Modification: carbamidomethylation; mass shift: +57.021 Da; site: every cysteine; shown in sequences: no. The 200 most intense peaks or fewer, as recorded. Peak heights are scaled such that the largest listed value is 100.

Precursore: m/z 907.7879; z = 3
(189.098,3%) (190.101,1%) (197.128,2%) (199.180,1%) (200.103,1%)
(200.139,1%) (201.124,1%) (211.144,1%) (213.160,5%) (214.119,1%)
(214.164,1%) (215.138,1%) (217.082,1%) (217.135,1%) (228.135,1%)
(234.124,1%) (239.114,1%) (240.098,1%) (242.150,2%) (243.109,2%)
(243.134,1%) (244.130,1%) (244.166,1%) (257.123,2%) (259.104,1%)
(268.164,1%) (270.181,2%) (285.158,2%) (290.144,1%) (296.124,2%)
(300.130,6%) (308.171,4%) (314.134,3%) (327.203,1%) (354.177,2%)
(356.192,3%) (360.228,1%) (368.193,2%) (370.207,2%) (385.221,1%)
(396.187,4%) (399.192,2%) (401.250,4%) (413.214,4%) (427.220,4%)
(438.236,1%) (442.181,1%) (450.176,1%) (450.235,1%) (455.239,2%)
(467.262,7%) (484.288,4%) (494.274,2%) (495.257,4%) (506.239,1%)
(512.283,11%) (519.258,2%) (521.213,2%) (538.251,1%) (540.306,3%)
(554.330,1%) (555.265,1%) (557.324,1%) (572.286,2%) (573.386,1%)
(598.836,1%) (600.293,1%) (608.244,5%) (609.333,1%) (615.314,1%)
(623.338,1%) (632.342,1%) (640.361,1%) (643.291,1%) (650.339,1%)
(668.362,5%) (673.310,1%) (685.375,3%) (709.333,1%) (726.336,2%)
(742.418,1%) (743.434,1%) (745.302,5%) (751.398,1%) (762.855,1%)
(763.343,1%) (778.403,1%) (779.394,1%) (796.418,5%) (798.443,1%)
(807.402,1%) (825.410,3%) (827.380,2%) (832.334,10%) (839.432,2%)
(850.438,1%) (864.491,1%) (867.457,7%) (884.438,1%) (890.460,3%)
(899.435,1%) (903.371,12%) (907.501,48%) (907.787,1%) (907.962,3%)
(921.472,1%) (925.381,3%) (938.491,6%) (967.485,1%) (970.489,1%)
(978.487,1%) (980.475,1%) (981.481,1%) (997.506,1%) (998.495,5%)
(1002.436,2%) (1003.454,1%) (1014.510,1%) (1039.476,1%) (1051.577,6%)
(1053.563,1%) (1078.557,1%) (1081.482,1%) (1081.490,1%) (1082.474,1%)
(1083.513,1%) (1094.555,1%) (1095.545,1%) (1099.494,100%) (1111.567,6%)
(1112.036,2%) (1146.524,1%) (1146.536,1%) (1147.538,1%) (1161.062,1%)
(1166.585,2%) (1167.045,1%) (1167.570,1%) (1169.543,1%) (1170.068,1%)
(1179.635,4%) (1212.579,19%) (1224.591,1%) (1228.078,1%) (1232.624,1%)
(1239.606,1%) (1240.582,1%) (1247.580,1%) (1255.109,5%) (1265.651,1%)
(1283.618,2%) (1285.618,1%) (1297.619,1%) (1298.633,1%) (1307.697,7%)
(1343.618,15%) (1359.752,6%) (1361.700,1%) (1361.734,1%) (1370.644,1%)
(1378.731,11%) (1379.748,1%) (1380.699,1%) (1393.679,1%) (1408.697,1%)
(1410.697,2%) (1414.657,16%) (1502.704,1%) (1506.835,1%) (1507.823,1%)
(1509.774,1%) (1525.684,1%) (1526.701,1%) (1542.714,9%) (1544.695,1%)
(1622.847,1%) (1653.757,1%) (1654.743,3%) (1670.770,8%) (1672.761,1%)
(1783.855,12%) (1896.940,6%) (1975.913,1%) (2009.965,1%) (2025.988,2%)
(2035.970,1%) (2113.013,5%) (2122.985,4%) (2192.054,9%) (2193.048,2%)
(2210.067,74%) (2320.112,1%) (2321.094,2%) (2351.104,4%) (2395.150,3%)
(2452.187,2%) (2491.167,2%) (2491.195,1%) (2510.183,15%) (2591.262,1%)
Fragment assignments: 1099.49 y10 | 2210.07 y20 | 1212.58 y11 | 1414.66 y13 | 1343.62 y12 | 903.37 y8 | 1783.86 y16 | 512.28 b6 | 1378.73 b14 | 832.33 y7 | 2192.05 y20-H2O | 1542.71 y14 | 1670.77 y15 | 1307.70 b13 | 938.49 b10 | 300.13 GGGQ internal | 1051.58 b11 | 1896.94 y17 | 608.24 y5 | 213.16 b2 | 668.36 PSEILQ internal | 745.30 y6 | 2113.01 y19 | 1255.11 y24^2+ | 427.22 PSEI internal | 495.26 b6-NH3 | 1179.64 b12 | 484.29 a6 | 314.13 PSE internal | 540.31 PSEIL internal | 825.41 b9 | 2395.15 y22 | 1002.44 y9 | 521.21 y4 | 2491.17 y24-H2O | 242.15 LQ internal | 257.12 QQ internal | 2025.99 y18 | 827.38 y15-NH3^2+ | 370.21 LQQ internal | 494.27 b6-H2O | 2193.05 y20-H2O isotope | 197.13 PV internal | 243.11 GGQ internal | 270.18 b3 | 2452.19 y23 | 296.12 PSE-H2O internal | 2320.11 y21-H2O | 1081.49 y10-H2O | 1361.70 b14-NH3 | 907.79 p^3+ | 1509.77 b15 | 450.18 y3 | 290.14 y2 | 327.20 b4 | 763.34 y14-NH3^2+ | 1082.47 y10-NH3 | 268.16 PVA internal | 200.10 QA internal | 807.40 b9-H2O | 1653.76 y15-NH3 | 243.13 EI internal | 1525.68 y14-NH3 | 921.47 b10-NH3 | 1161.06 y21-NH3^2+ | 762.86 y14-H2O^2+ | 215.14 EI-CO internal | 211.14 LP internal | 214.12 VGG internal | 609.33 b7 | 1622.85 b16 | 214.16 b2 isotope | 217.08 SE internal
Proposed peptide: LVGGGQPSEILQQAMLPVASHSACDR (confidence 0.99)
Modifications: only the fixed ones | Elemental formula: C114H189N35O38S2 | Mass error: +1.6 ppm | Matched intensity: 65% | Bond coverage: 22 of 25 | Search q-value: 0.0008 | Observed mass: 2720.342 Da | Stretches of unproven order: L1-V2, G5-Q6, D25-R26

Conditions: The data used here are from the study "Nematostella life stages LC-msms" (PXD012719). The sample was sourced from Nematostella vectensis. The proteins were cleaved with trypsin. Data acquired on Q Exactive. The software merged each recognised isotope cluster into one peak at charge 1.